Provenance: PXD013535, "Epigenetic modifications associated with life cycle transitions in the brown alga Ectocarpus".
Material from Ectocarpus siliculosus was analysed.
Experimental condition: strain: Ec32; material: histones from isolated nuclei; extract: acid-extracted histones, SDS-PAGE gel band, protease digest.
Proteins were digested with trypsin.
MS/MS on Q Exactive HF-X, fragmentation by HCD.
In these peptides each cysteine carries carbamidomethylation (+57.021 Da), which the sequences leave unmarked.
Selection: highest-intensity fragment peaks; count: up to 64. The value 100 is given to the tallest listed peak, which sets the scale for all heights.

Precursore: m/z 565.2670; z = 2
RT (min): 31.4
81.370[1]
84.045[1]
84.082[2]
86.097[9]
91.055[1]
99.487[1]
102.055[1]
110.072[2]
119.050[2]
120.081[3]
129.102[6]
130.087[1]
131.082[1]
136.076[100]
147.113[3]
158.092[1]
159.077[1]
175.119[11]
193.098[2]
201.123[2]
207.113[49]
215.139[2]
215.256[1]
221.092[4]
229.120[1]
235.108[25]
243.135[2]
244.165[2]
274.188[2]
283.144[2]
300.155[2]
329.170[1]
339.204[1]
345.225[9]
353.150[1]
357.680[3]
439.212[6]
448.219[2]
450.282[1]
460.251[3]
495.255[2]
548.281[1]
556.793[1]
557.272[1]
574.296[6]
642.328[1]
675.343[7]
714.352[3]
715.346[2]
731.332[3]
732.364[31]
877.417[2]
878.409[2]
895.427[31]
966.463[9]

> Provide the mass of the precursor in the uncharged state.
Using (m/z − 1.00728) × 2, the mass is 1128.519 Da.

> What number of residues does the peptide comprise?
Length: 10 residues.

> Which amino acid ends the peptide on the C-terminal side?
Arginine (R).

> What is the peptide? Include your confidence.
* YAYGTNDAVR (confidence 0.99)

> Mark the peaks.
175.119: y1; 274.188: y2; 345.225: y3; 460.251: y4; 574.296: y5; 675.343: y6; 732.364: y7; 895.427: y8; 448.219: y8^2+; 966.463: y9; 235.108: b2; 158.092: y1-NH3; 557.272: y5-NH3; 329.170: y6-H2O^2+; 714.352: y7-H2O; 357.680: y7-H2O^2+; 877.417: y8-H2O; 878.409: y8-NH3; 439.212: y8-H2O^2+; 207.113: a2; 131.082: int GT-CO; 159.077: int GT; 193.098: int YG-CO; 221.092: int YG; 136.076: immonium Y